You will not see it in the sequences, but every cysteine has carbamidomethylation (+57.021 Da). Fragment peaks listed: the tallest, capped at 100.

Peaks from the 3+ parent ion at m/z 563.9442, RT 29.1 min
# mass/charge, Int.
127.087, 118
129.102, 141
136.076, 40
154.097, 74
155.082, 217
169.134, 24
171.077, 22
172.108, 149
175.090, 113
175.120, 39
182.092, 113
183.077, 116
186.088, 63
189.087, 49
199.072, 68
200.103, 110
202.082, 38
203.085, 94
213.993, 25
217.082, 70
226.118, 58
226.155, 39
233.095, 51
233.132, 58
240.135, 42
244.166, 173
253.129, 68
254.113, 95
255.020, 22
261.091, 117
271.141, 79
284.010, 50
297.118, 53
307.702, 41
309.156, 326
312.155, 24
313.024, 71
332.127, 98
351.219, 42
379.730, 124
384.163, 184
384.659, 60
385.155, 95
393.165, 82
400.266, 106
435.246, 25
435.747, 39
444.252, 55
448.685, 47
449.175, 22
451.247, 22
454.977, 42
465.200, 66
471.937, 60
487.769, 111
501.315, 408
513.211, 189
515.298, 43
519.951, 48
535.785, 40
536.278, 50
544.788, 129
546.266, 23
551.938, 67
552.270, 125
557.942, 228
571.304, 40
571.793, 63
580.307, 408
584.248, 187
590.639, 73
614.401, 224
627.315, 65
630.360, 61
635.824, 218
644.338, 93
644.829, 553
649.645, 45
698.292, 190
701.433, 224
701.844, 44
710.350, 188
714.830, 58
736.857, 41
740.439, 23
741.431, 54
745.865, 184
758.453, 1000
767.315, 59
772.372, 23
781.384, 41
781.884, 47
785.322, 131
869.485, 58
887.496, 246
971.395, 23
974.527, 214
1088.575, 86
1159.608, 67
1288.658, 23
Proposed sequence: QAAMEANSEGSLTRPK
Posterior probability: 0.99
Bonds covered: 15 of 15
From protein: Complexin-1 (CPLX1, O14810)
Species: Homo sapiens
Measured neutral mass: 1688.811 Da
Peak labels:
129.10	y1-18
172.11	a2
175.09	AM-28 internal
182.09	b2-18
183.08	b2-17
186.09	AN internal
189.09	SE-28 internal
199.07	SE-18 internal
200.10	b2
202.08	NS internal
203.09	AM internal
217.08	SE internal
226.16	y2-18
233.10	ME-28 internal
244.17	y2
253.13	b3-18
254.11	b3-17
261.09	ME internal
271.14	b3
307.70	y5^2
332.13	AME internal
351.22	y6^2
379.73	y7^2
385.16	b4-17
400.27	y3
435.25	y8-18^2
444.25	y8^2
487.77	y9^2
501.32	y4
513.21	b5-18
535.79	y10-18^2
536.28	y10-17^2
544.79	y10^2
557.94	prec-18^3
571.30	y11-18^2
571.79	y11-17^2
580.31	y11^2
584.25	b6-18
614.40	y5
635.82	y12-18^2
644.83	y12^2
698.29	b7-18
701.43	y6
701.84	y13-17^2
710.35	y13^2
714.83	b14-18^2
736.86	y14-18^2
740.44	y7-18
741.43	y7-17
745.87	y14^2
758.45	y7
772.37	b15^2
781.38	y15^2
781.88	y15^2 iso1
785.32	b8-18
869.49	y8-18
887.50	y8
971.40	b10-18
974.53	y9
1088.58	y10
1159.61	y11
1288.66	y12

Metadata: Sample origin: Homo sapiens. Fragment ions were generated by HCD.